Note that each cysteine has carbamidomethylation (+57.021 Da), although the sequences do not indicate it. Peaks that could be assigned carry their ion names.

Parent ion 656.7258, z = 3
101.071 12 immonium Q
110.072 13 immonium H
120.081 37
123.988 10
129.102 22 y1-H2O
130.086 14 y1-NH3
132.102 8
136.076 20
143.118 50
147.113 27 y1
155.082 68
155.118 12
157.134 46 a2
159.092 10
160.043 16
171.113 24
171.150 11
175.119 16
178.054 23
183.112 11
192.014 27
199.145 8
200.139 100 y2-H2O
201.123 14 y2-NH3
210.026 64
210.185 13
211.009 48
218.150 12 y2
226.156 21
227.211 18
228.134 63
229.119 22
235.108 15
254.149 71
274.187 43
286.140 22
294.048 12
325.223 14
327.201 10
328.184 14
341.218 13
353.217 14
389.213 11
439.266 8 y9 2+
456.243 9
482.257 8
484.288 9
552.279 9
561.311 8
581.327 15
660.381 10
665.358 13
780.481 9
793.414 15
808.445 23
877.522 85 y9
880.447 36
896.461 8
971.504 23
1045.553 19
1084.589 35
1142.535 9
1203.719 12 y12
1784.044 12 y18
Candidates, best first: {"AIPGVVEVVQVPHGVAVVAK": 0.90}
PTMs: none
Theoretical neutral mass: 1967.1568 Da
Precursor mass error: -0.6 ppm
Matched intensity: 26%
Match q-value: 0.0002
Neutral mass: 1967.156 Da

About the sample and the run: The digesting enzyme was trypsin. Instrument for these spectra: Orbitrap Fusion. Peaks come from MaxQuant's processed lists, in which most multiply charged fragments are given as 1+.